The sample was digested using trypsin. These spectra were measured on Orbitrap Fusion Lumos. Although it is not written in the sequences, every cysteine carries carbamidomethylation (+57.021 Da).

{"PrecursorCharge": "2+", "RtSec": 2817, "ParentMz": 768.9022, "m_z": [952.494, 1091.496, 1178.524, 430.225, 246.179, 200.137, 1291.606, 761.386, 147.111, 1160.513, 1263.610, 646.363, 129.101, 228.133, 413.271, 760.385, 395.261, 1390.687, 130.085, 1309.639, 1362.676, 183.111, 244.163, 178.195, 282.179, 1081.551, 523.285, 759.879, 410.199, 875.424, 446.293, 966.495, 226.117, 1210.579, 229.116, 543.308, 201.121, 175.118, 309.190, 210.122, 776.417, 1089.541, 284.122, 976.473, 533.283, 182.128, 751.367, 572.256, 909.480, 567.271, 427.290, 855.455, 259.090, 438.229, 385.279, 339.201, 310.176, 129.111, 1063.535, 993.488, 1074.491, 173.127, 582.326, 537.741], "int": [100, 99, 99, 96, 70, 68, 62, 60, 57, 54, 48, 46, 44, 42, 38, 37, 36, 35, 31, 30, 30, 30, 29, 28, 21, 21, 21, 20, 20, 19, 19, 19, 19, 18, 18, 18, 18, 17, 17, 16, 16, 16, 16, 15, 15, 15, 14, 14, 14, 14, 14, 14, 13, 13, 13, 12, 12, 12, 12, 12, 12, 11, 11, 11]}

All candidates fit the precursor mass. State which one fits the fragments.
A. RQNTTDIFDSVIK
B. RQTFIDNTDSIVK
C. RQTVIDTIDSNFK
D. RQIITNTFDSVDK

Choice B (RQTFIDNTDSIVK).

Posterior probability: 99%
Interpreted peaks: {"147.111": "y1", "246.179": "y2", "446.293": "y4", "776.417": "y7", "533.283": "b4", "646.363": "b5", "761.386": "b6", "875.424": "b7", "438.229": "b7^2", "976.473": "b8", "1091.496": "b9", "1178.524": "b10", "1291.606": "b11", "1390.687": "b12", "129.101": "y1-H2O", "130.085": "y1-NH3", "543.308": "y5-H2O", "1362.676": "y12-H2O", "1074.491": "b9-NH3", "537.741": "b9-NH3^2", "1160.513": "b10-H2O", "129.111": "a1", "759.879": "parent-H2O^2", "760.385": "parent-NH3^2", "173.127": "internal SI-CO", "183.111": "internal SI-H2O", "201.121": "internal SI", "229.116": "internal ID"}